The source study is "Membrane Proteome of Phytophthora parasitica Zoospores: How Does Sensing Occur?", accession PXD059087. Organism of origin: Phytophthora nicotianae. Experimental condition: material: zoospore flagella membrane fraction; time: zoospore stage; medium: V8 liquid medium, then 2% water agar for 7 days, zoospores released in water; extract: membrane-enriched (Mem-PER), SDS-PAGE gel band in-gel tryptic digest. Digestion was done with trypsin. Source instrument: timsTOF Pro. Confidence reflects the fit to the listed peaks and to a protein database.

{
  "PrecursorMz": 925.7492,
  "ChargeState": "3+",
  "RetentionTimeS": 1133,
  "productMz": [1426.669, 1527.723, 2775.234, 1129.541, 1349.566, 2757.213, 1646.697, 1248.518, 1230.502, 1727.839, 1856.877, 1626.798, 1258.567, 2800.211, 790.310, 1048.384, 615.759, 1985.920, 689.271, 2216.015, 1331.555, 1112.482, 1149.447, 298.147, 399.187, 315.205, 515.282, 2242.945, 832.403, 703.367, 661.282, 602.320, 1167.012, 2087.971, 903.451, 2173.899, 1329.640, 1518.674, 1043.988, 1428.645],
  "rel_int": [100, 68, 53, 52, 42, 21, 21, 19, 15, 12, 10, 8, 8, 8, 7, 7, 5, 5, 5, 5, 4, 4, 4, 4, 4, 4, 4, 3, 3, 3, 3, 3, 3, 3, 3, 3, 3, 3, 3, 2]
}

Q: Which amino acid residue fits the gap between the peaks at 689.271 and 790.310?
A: It works out to 101.039, which fits threonine (T) (residue mass 101.048).

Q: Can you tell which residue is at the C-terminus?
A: Lysine, written K.

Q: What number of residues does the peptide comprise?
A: Residues: 26.

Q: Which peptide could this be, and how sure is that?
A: {"AEETEETEETVTPAEPEAETSAEPAK": "99%"}

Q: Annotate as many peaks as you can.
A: y3+ 315.205, internal TPAE 399.187, y5+ 515.282, y6+ 602.320, b6+ 689.271, y7+ 703.367, b7+ 790.310, y8+ 832.403, y9+ 903.451, y20++ 1043.988, b9+ 1048.384, y11+ 1129.541, b10+ 1149.447, b11-H2O+ 1230.502, b11+ 1248.518, y12+ 1258.567, y13+ 1329.640, b12-H2O+ 1331.555, b12+ 1349.566, y14+ 1426.669, y15+ 1527.723, y16+ 1626.798, b15+ 1646.697, y17+ 1727.839, y18+ 1856.877, y19+ 1985.920, b20+ 2173.899, y21+ 2216.015, b21-H2O+ 2242.945, precursor+ 2775.234